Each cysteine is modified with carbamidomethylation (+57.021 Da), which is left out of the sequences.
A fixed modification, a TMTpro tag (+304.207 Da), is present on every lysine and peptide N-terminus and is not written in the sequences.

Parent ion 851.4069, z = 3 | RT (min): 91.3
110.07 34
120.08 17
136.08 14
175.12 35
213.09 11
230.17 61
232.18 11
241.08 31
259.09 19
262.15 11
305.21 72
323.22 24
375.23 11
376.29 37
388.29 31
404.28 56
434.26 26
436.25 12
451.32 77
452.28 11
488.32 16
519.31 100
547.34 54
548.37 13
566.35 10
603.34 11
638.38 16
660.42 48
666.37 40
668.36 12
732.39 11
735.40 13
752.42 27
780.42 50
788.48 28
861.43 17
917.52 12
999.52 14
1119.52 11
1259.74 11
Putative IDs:
  ELLQEEEEEEEEEDILSR, probability 99%
Modified residues: only the fixed ones
Formula: C100[13C]7H171N23[15N]2O46
Theoretical neutral mass: 2551.1986 Da
Share of listed intensity explained: 33%
Cleavages seen: 13 of 17
Source protein: Prolyl 3-hydroxylase 3 (P3h3, Q8CG70)
Protein's organism: Mus musculus
Precursor neutral mass: 2551.199 Da
Explained peaks: 175.12 y1; 262.15 y2; 305.21 cleaved tag; 375.23 y3; 434.26 b1; 488.32 y4; 547.34 b2; 603.34 y5; 660.42 b3; 732.39 y6; 788.48 b4; 861.43 y7; 917.52 b5; 1119.52 y9

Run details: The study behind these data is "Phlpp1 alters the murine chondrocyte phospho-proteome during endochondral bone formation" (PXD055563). Material from Mus musculus was analysed. The sample: material: chondrocytes; extract: total protein (unenriched); fraction: 01. Protein cleavage by trypsin. Recorded on Orbitrap Fusion Lumos.